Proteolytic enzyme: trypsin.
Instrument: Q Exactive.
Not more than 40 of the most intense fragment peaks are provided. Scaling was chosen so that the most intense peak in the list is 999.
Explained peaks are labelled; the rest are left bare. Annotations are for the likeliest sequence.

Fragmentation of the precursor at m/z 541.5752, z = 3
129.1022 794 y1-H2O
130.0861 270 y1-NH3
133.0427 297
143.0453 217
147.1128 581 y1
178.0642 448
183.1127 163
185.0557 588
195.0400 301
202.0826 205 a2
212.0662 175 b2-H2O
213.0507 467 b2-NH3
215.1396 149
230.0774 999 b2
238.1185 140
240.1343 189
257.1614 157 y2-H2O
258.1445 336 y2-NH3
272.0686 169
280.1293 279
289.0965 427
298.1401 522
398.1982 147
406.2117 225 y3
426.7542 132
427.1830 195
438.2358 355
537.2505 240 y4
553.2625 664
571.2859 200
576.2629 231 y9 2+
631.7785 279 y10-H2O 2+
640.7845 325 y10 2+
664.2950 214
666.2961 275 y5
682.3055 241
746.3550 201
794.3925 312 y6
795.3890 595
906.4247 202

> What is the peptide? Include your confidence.
DNLEDNQKEMMQK
Assignment confidence: very high

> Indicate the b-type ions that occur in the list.
b2.